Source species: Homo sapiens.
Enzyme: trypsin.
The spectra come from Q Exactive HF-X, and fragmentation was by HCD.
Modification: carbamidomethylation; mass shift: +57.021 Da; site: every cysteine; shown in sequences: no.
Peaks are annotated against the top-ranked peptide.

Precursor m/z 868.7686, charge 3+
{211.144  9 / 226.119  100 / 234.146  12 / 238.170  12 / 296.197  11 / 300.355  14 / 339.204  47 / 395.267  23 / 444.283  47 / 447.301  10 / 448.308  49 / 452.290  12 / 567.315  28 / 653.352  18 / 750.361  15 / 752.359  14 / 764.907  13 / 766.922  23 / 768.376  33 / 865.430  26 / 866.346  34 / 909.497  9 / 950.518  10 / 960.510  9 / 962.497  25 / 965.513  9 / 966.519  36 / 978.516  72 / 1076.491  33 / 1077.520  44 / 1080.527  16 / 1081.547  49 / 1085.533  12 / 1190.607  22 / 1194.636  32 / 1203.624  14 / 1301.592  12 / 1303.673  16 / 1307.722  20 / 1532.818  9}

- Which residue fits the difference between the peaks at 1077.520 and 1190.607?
  The gap equals 113.087 and corresponds to leucine or isoleucine (L/I), which has a residue mass of 113.084.

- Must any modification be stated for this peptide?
  Yes, this peptide carries phosphorylation on S3.

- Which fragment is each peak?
  226.119 internal-PQ, 978.516 b(9)-H3PO4, 339.204 internal-LPQ, 444.283 y(4), 1077.520 y(10), 866.346 b(7), 1076.491 b(9), 768.376 b(7)-H3PO4, 567.315 internal-PQLLD, 865.430 b(8)-H3PO4, 962.497 y(9), 395.267 b(4)-H3PO4, 1190.607 y(11), 653.352 b(6)-H3PO4, 1303.673 y(12), 1203.624 b(11)-H3PO4, 764.907 y(14) 2+, 452.290 internal-LPQL, 234.146 y(2), 1301.592 b(11), 296.197 b(3)-H3PO4, 211.144 internal-PL

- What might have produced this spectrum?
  {"IIS[Phospho]VEEDPLPQLLDGGFEQPLSK": "99%"}

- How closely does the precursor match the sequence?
  The calculated m/z equals 868.7663; accordingly, the error equals +2.6 ppm.

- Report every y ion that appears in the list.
  y2, y4, y9, y10, y11, y12 and y14.

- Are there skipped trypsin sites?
  Zero missed sites.

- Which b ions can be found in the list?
  b7, b9 and b11.